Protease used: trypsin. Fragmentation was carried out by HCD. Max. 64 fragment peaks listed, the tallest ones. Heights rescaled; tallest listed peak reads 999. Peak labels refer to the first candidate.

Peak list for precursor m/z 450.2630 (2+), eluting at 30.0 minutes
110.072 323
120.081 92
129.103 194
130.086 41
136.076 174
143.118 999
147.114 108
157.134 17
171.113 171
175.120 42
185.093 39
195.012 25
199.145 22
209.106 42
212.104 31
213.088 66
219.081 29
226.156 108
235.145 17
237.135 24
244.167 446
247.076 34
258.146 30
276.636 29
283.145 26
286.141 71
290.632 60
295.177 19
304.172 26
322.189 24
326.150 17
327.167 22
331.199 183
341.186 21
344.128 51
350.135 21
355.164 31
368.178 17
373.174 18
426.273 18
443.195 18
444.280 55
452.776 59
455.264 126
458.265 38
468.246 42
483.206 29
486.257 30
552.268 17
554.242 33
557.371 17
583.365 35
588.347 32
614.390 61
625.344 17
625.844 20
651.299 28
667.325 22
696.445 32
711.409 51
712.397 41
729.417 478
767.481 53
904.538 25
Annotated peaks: [(147.114, "y1"), (244.167, "y2"), (331.199, "y3"), (444.280, "y4"), (557.371, "y5"), (614.390, "y6"), (729.417, "y7"), (171.113, "b2"), (286.141, "b3"), (129.103, "y1-H2O"), (130.086, "y1-NH3"), (226.156, "y2-H2O"), (426.273, "y4-H2O"), (711.409, "y7-H2O"), (712.397, "y7-NH3"), (143.118, "a2"), (258.146, "a3"), (185.093, "internal-SP")]
Best candidate: AVN[Deamidated]GLLSPK
Conf.: very high
Modified residues: deamidation on N3
Chemical formula: C40H70N10O13
Calculated mass: 898.5124 Da
Precursor mass error: -1.0 ppm
Cleavages seen: 7 of 8
Measured neutral mass: 898.511 Da
Order not fixed by the main ion series: A1-V2